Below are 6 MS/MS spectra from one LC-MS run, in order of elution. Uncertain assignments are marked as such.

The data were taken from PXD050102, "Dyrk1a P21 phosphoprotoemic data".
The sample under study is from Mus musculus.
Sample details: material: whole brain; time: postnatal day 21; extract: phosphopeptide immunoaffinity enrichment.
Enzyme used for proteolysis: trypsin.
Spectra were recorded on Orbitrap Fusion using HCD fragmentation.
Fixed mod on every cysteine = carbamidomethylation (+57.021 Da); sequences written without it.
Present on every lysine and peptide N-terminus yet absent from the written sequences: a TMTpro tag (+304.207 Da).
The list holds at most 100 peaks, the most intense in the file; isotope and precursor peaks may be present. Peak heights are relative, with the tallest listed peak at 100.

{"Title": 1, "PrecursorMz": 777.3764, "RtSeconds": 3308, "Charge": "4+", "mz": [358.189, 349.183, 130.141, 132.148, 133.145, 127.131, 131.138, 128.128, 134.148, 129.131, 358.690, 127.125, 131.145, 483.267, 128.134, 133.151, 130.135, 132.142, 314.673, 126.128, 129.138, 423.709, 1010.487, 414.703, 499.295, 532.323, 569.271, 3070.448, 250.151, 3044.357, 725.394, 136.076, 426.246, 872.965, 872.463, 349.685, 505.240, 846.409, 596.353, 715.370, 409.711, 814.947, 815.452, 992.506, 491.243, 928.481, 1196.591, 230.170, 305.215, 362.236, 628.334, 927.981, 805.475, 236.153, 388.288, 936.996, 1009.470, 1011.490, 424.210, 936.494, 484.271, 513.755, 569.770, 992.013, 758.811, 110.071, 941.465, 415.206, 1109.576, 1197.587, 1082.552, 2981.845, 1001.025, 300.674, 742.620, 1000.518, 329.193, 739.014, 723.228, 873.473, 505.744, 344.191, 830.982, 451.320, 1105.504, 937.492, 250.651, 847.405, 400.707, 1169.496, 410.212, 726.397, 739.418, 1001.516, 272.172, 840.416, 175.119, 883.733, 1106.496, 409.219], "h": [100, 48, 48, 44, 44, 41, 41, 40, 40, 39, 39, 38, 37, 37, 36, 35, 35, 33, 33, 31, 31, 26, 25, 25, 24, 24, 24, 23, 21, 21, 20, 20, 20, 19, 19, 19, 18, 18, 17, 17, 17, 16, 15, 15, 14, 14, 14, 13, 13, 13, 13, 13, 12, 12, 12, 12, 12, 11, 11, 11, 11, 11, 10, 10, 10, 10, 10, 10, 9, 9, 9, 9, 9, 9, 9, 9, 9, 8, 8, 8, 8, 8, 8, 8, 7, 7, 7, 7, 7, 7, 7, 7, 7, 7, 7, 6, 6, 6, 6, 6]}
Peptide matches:
* GHESMYQQN[+0.9840]KSVS[+79.9663]TDELGPPGR - fairly confident
Calculated monoisotopic mass: 3105.4724 Da
Precursor mass error: +1.3 ppm
Taxon: Mus musculus
Measured neutral mass: 3105.476 Da
Order not fixed by the main ion series: Q8-S13, P20-G21
Annotated peaks:
110.071	immonium H
126.128	tag reporter
127.125	tag reporter
127.131	tag reporter
128.128	tag reporter
128.134	tag reporter
129.131	tag reporter
129.138	tag reporter
130.135	tag reporter
130.141	tag reporter
131.138	tag reporter
131.145	tag reporter
132.142	tag reporter
132.148	tag reporter
133.145	tag reporter
133.151	tag reporter
134.148	tag reporter
136.076	immonium Y
175.119	y(1)
250.151	b(2)++
250.651	b(2)++ isotope
305.215	cleaved tag
314.673	b(3)++
329.193	y(3)
349.183	b(4)-H2O++
349.685	b(4)-H2O++ isotope
358.189	b(4)++
358.690	b(4)++ isotope
362.236	b(1)
409.219	y(4)-NH3
414.703	b(5)-H2O++
415.206	b(5)-H2O++ isotope
423.709	b(5)++
424.210	b(5)++ isotope
426.246	y(4)
483.267	y(5)
484.271	y(5) isotope
499.295	b(2)
505.240	b(6)++
505.744	b(6)++ isotope
569.271	b(7)++
569.770	b(7)++ isotope
596.353	y(6)
628.334	b(3)
715.370	b(4)
725.394	y(7)
726.397	y(7) isotope
814.947	y(13)-H3PO4++
815.452	y(13)-H3PO4++ isotope
840.416	y(8)
846.409	b(5)
847.405	b(5) isotope
872.463	y(14)-H3PO4++
872.965	y(14)-H3PO4++ isotope
873.473	y(14)-H3PO4++ 2nd isotope
936.494	y(15)-H3PO4++
936.996	y(15)-H3PO4++ isotope
937.492	y(15)-H3PO4++ 2nd isotope
941.465	y(9)
1000.518	y(16)-H3PO4++
1001.025	y(16)-H3PO4++ isotope
1009.470	b(6)
1010.487	y(10)-H3PO4
1011.490	y(10)-H3PO4 isotope
1196.591	y(12)-H3PO4
1197.587	y(12)-H3PO4 isotope

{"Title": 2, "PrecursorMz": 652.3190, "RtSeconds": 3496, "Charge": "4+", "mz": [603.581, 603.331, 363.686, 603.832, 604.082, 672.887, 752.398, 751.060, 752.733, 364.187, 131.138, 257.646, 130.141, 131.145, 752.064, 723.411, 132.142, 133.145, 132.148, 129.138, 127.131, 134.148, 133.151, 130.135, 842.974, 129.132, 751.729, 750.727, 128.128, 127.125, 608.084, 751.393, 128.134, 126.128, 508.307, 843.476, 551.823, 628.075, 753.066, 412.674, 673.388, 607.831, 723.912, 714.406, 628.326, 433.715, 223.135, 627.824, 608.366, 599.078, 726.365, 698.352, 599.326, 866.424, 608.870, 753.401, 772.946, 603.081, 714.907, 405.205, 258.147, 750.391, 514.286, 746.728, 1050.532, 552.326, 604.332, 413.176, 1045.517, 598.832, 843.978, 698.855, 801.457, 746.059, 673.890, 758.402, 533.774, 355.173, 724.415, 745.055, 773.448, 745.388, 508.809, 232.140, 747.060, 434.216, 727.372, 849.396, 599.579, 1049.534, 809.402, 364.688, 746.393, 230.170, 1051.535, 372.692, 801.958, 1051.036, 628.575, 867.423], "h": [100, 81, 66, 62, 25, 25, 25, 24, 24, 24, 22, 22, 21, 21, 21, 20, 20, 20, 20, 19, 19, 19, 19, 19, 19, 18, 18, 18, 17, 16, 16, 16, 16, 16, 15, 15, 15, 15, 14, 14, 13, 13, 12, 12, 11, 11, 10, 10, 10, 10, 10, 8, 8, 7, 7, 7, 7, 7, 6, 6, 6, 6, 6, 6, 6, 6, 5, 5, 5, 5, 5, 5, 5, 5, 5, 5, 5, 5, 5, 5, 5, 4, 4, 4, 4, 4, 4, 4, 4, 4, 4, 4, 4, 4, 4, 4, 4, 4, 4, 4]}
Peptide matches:
* YKN[+0.9840]SLET[+79.9663]VGTPDS[+79.9663]GRGR - fairly confident
Calculated monoisotopic mass: 2605.2436 Da
Precursor mass error: +1.3 ppm
Taxon: Mus musculus
Measured neutral mass: 2605.247 Da
Order not fixed by the main ion series: Y1-N3, T7-T10, P11-S13, G14-R15, G16-R17
Annotated peaks:
126.128	tag reporter
127.125	tag reporter
127.131	tag reporter
128.128	tag reporter
128.134	tag reporter
129.132	tag reporter
129.138	tag reporter
130.135	tag reporter
130.141	tag reporter
131.138	tag reporter
131.145	tag reporter
132.142	tag reporter
132.148	tag reporter
133.145	tag reporter
133.151	tag reporter
134.148	tag reporter
223.135	y(4)++
232.140	y(2)
257.646	y(5)-H3PO4++
258.147	internal VGT
363.686	y(7)-H3PO4++
364.187	y(7)-H3PO4++ isotope
364.688	y(7)-H3PO4++ 2nd isotope
412.674	y(7)++
413.176	y(7)++ isotope
508.307	b(3)++
508.809	b(3)++ isotope
514.286	y(5)-H3PO4
551.823	b(4)++
552.326	b(4)++ isotope
608.366	b(5)++
608.870	b(5)++ isotope
627.824	parent-H3PO4++++
628.075	parent-H3PO4++++ isotope
628.326	parent-H3PO4++++ 2nd isotope
628.575	parent-H3PO4++++ 3rd isotope
672.887	b(6)++
673.388	b(6)++ isotope
673.890	b(6)++ 2nd isotope
714.406	b(7)-H3PO4++
714.907	b(7)-H3PO4++ isotope
726.365	y(7)-H3PO4
727.372	y(7)-H3PO4 isotope
842.974	b(10)-H3PO4++
843.476	b(10)-H3PO4++ isotope
843.978	b(10)-H3PO4++ 2nd isotope

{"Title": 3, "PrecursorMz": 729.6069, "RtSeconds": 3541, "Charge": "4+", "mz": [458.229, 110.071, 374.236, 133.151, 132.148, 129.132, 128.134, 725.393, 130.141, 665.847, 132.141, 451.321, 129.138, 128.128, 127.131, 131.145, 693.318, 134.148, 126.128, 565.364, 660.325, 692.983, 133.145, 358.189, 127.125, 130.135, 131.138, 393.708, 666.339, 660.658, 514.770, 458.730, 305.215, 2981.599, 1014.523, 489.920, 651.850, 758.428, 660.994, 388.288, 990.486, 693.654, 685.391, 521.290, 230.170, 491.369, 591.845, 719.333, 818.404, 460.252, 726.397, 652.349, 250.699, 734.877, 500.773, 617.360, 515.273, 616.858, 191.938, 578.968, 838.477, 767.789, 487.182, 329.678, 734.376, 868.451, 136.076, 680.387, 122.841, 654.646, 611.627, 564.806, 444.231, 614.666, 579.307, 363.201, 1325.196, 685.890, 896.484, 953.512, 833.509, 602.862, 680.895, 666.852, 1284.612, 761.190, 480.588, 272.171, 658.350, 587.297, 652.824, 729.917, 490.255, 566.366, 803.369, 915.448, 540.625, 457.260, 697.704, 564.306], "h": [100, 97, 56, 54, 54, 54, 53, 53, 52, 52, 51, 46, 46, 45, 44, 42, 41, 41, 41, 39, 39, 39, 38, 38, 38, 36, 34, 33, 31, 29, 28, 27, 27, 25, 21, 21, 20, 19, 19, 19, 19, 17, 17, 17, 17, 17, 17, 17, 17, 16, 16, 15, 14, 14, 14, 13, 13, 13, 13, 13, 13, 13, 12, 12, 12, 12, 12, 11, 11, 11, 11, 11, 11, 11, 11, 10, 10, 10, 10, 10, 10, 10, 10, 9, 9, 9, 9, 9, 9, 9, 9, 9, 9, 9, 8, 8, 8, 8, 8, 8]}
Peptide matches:
* SPPRPS[+79.9663]PGGLHYSDEDICNK isolated at M+1 - tentative
* S[+79.9663]PPRPSPGGLHYSDEDICNK isolated at M+1 - doubtful
Taxon: Mus musculus
Measured neutral mass: 2914.398 Da (M+1 peak)
Annotated peaks for the first candidate:
110.071	immonium H
126.128	tag reporter
127.125	tag reporter
127.131	tag reporter
128.128	tag reporter
128.134	tag reporter
129.132	tag reporter
129.138	tag reporter
130.135	tag reporter
130.141	tag reporter
131.138	tag reporter
131.145	tag reporter
132.141	tag reporter
132.148	tag reporter
133.145	tag reporter
133.151	tag reporter
134.148	tag reporter
136.076	immonium Y
305.215	cleaved tag
363.201	y(3)++
451.321	y(1)
489.920	b(11)+++
490.255	b(11)+++ isotope
565.364	y(2)
566.366	y(2) isotope
611.627	b(14)+++
616.858	b(10)-H3PO4++
617.360	b(10)-H3PO4++ isotope
654.646	b(15)+++
665.847	b(10)++
685.391	b(11)-H3PO4++
685.890	b(11)-H3PO4++ isotope
692.983	b(16)+++
693.318	b(16)+++ isotope
693.654	b(16)+++ 2nd isotope
725.393	y(3)
726.397	y(3) isotope
734.376	b(11)++
734.877	b(11)++ isotope
838.477	y(4)
953.512	y(5)
1284.612	y(8)

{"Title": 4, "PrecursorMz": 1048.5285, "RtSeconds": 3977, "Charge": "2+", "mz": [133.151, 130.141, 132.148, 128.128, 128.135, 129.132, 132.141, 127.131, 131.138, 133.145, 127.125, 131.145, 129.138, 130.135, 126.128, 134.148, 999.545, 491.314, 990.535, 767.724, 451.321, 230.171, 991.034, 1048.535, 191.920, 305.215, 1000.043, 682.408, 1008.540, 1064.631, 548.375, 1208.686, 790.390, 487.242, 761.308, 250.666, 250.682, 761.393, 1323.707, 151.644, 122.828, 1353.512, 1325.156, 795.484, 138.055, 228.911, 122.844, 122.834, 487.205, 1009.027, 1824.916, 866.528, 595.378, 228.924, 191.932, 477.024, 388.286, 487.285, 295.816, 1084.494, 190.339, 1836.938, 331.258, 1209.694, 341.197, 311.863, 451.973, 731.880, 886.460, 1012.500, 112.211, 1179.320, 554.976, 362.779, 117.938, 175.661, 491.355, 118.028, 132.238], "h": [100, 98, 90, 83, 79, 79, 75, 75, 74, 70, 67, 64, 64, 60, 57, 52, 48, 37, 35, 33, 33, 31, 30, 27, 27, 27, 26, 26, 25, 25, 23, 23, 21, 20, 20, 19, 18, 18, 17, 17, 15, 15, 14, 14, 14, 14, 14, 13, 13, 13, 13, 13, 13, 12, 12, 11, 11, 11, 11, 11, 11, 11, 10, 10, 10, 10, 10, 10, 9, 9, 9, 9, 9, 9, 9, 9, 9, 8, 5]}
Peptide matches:
* S[+79.9663]SVDN[+0.9840]GSPTALSGSK - fairly confident
Calculated monoisotopic mass: 2095.0331 Da
Precursor mass error: +4.4 ppm
Taxon: Mus musculus
Measured neutral mass: 2095.042 Da
Order not fixed by the main ion series: S1-D4, G6-S7, P8-T9, A10-L11, G13-S14
Annotated peaks:
126.128	tag reporter
127.125	tag reporter
127.131	tag reporter
128.128	tag reporter
128.135	tag reporter
129.132	tag reporter
129.138	tag reporter
130.135	tag reporter
130.141	tag reporter
131.138	tag reporter
131.145	tag reporter
132.141	tag reporter
132.148	tag reporter
133.145	tag reporter
133.151	tag reporter
134.148	tag reporter
305.215	cleaved tag
451.321	y(1)
595.378	y(3)
682.408	y(4)
790.390	b(5)-H3PO4
866.528	y(6)
999.545	parent-H3PO4++
1000.043	parent-H3PO4++ isotope
1064.631	y(8)
1208.686	y(10)
1209.694	y(10) isotope
1323.707	y(11)

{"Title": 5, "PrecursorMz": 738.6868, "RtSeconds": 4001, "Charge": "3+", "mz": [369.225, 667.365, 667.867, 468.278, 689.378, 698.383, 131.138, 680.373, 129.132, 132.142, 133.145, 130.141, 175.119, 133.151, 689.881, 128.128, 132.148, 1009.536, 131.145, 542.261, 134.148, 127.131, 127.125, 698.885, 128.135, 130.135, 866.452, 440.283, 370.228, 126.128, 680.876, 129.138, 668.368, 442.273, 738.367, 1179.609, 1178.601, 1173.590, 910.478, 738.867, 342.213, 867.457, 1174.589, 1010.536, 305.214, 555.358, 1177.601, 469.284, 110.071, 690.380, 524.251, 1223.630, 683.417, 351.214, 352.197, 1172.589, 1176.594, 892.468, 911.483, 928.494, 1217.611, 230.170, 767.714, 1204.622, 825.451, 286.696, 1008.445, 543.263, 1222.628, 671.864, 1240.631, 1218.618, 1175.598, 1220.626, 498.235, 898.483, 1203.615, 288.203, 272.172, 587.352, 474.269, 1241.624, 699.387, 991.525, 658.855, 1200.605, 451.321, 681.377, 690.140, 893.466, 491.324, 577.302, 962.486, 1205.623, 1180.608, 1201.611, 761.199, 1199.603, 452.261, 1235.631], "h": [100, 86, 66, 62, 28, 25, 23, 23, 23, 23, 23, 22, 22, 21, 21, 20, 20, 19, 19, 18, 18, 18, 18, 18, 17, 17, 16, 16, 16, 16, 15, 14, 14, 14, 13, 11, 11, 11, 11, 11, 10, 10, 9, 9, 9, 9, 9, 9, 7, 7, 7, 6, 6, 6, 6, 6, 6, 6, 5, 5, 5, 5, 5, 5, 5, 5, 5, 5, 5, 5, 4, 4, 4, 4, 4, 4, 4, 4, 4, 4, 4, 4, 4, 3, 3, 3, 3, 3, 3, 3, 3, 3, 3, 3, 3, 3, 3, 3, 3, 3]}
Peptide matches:
* HLQQGSES[+79.9663]PMM[+15.9949]IGELR isolated at M+1 - leaning
* HLQQGS[+79.9663]ESPMM[+15.9949]IGELR isolated at M+1 - doubtful
Taxon: Mus musculus
Measured neutral mass: 2213.039 Da (M+1 peak)
Annotated peaks for the first candidate:
110.071	immonium H
126.128	tag reporter
127.125	tag reporter
127.131	tag reporter
128.128	tag reporter
128.135	tag reporter
129.132	tag reporter
129.138	tag reporter
130.135	tag reporter
130.141	tag reporter
131.138	tag reporter
131.145	tag reporter
132.142	tag reporter
132.148	tag reporter
133.145	tag reporter
133.151	tag reporter
134.148	tag reporter
175.119	y(1)
288.203	y(2)
305.214	cleaved tag
342.213	b(3)++
442.273	b(1)
474.269	y(4)
555.358	b(2)
577.302	b(8)-H3PO4++
587.352	y(5)
683.417	b(3)
898.483	y(8)-CH4SO
962.486	y(8)

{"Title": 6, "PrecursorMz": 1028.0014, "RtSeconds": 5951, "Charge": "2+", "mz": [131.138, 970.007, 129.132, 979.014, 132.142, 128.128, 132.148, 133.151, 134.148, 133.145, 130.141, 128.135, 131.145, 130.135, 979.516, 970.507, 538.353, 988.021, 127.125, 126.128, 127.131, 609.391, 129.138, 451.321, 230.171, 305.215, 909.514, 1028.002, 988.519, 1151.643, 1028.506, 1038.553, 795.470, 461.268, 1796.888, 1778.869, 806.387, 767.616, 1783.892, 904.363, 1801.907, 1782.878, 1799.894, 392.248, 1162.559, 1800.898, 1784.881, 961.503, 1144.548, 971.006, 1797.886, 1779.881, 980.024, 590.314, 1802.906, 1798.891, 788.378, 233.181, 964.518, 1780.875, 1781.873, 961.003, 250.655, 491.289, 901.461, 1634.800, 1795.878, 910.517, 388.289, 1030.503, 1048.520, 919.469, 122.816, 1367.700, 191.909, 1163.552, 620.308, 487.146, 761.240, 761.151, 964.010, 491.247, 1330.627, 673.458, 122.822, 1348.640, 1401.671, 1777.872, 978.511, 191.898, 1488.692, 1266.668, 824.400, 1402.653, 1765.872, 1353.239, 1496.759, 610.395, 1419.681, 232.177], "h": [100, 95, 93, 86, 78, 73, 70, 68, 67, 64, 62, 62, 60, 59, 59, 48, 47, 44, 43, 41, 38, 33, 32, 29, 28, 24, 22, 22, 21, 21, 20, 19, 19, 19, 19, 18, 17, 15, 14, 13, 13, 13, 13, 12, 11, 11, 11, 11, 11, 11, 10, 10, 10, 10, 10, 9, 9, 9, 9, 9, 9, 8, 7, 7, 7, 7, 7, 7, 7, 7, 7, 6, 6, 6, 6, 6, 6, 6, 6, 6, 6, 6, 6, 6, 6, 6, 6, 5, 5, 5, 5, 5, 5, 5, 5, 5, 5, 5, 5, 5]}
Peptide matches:
* SS[+79.9663]ETDIENWASK - confident
Calculated monoisotopic mass: 2053.9855 Da
Precursor mass error: +1.4 ppm
Taxon: Mus musculus
Measured neutral mass: 2053.988 Da
Peptide ends: one end was not made by the enzyme
Order not fixed by the main ion series: E3-T4
Annotated peaks:
126.128	tag reporter
127.125	tag reporter
127.131	tag reporter
128.128	tag reporter
128.135	tag reporter
129.132	tag reporter
129.138	tag reporter
130.135	tag reporter
130.141	tag reporter
131.138	tag reporter
131.145	tag reporter
132.142	tag reporter
132.148	tag reporter
133.145	tag reporter
133.151	tag reporter
134.148	tag reporter
305.215	cleaved tag
392.248	b(1)
451.321	y(1)
461.268	b(2)-H3PO4
538.353	y(2)
590.314	b(3)-H3PO4
609.391	y(3)
610.395	y(3) isotope
795.470	y(4)
806.387	b(5)-H3PO4
904.363	b(5)
909.514	y(5)
910.517	y(5) isotope
919.469	b(6)-H3PO4
979.014	parent-H3PO4++
979.516	parent-H3PO4++ isotope
980.024	parent-H3PO4++ 2nd isotope
1028.002	parent++
1028.506	parent++ isotope
1038.553	y(6)
1048.520	b(7)-H3PO4
1151.643	y(7)
1162.559	b(8)-H3PO4
1266.668	y(8)
1348.640	b(9)-H3PO4
1419.681	b(10)-H3PO4
1496.759	y(10)